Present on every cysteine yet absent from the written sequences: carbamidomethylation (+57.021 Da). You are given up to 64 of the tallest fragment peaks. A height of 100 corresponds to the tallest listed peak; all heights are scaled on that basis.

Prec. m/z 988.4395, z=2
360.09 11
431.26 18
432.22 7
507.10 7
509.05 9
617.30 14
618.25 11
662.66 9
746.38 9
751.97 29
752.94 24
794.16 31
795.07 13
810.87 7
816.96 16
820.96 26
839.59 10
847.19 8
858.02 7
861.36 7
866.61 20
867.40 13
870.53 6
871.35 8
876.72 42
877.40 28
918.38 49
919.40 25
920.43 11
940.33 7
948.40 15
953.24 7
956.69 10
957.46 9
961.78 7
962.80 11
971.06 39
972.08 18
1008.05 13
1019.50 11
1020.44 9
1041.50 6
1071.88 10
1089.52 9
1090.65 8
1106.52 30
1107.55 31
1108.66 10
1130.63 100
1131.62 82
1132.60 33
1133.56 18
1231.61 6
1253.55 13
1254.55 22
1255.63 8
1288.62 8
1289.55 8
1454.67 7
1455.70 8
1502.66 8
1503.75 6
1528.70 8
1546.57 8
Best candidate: LMYDSLM(+15.99)STGDESVANAR
Confidence: near certain, 98%
Runners-up: none
Calculated mass: 1974.8663 Da
Matched intensity: 22%
Bond coverage: 10 of 17
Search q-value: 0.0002
Source protein: Phosphoenolpyruvate carboxylase 1 (Ppc1, P81831)
Order not fixed by the main ion series: L1-M2, Y3-L6, S13-V14, N16-R18
Fragment ions: y3 360.09, y4 431.26, y6 617.30, y7 746.38, y8 861.36, y9 918.38, y10 1019.50, y11 1106.52, y12 1253.55, y16^2 866.61, b7 870.53, y11-NH3 1089.52, b8-NH3 940.33, b9-NH3 1041.50, y4 M+1 432.22, y9 M+1 919.40

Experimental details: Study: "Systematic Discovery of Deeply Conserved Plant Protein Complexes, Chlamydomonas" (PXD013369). The sample was obtained from Chlamydomonas reinhardtii. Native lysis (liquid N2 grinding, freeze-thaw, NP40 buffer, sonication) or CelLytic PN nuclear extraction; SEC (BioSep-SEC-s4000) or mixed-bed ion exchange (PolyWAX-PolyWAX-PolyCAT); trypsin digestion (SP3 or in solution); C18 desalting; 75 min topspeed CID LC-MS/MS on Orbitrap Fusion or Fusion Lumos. Sample conditions: run type: fraction series; strain: UTEX 2337 (cell wall-less); material: whole cells; extract: nuclear extract (CelLytic PN kit); method: size exclusion fractionation (BioSep-SEC-s4000), Orbitrap Fusion; fraction: 14. Proteins were proteolysed with trypsin. Fragment masses are of low resolution, good to about 0.5 m/z.